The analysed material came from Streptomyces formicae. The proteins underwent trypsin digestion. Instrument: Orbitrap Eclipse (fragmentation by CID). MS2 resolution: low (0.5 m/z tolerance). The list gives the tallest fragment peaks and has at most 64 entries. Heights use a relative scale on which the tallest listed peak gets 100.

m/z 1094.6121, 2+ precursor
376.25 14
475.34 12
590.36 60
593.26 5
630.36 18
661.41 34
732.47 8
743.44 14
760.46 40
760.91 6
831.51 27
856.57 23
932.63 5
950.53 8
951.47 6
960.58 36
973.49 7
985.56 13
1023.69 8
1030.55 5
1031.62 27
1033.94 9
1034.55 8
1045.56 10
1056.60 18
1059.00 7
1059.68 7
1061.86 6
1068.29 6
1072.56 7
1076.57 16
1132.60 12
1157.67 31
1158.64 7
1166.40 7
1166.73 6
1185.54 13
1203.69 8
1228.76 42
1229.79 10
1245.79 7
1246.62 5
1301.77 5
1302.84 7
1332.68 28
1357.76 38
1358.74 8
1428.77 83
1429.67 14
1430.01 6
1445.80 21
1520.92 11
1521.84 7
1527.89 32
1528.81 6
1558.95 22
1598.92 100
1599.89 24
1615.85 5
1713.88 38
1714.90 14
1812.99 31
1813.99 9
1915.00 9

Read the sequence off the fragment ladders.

The precursor at m/z 1094.6121, charge 2+, has a neutral mass of 2187.210 Da.

y ions: C-terminus first, starting mass water plus a proton (19.018):
y 630.36: +611.34 = a gap of unknown composition
y 743.44: +113.08 = L/I
y 856.57: +113.13 = L/I
y 985.56: +128.99 = E
y 1056.60: +71.04 = A
y 1157.67: +101.07 = T
y 1228.76: +71.09 = A
y 1357.76: +129.00 = E
y 1428.77: +71.01 = A
y 1527.89: +99.12 = V
y 1598.92: +71.03 = A
y 1713.88: +114.96 = D
y 1812.99: +99.11 = V
From the last y ion to the whole peptide (MH+): 375.23 = A with the terminal +304.21

b ladder as read from the N-terminus, with a proton (1.007) as the base:
b1 376.25: +375.24 = A with the terminal +304.21
b2 475.34: +99.09 = V
b3 590.36: +115.02 = D
b4 661.41: +71.05 = A
b5 760.46: +99.05 = V
b6 831.51: +71.05 = A
b7 960.58: +129.07 = E
b8 1031.62: +71.04 = A
b9 1132.60: +100.98 = T
b10 1203.69: +71.09 = A
b11 1332.68: +128.99 = E
b12 1445.80: +113.12 = L/I
b13 1558.95: +113.15 = L/I
b14 1615.85: +56.90 = G
b 1915.00: +299.15 = a gap that may be L/I + W (this step gives no order)
MH+ less water exceeds the last b ion by 255.21, corresponding to a gap that may be R + V (this step gives no order)

Combined: (tmtpro)-AVDAVAEATAELLG<gap 299.15><gap 255.21>. These steps give only the mass of each gap. L = Leu or Ile.

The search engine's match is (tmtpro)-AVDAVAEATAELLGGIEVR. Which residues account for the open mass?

The gap of 299.15 is GIE, calculated 299.148.
The gap of 255.21 is VR, calculated 255.170.
Total: 2187.207 Da calculated, 2187.210 Da from the precursor.

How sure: secure, 99%
Fragment annotation: 376.25 b1 | 475.34 b2 | 590.36 b3 | 630.36 y6 | 661.41 b4 | 732.47 a5 | 743.44 y7 | 760.46 b5 | 831.51 b6 | 856.57 y8 | 932.63 a7 | 960.58 b7 | 985.56 y9 | 1031.62 b8 | 1056.60 y10 | 1132.60 b9 | 1157.67 y11 | 1158.64 y11 isotope | 1185.54 b10-H2O | 1203.69 b10 | 1228.76 y12 | 1229.79 y12 isotope | 1332.68 b11 | 1357.76 y13 | 1358.74 y13 isotope | 1428.77 y14 | 1429.67 y14 isotope | 1445.80 b12 | 1527.89 y15 | 1528.81 y15 isotope | 1558.95 b13 | 1598.92 y16 | 1599.89 y16 isotope | 1615.85 b14 | 1713.88 y17 | 1714.90 y17 isotope | 1812.99 y18 | 1813.99 y18 isotope | 1915.00 b17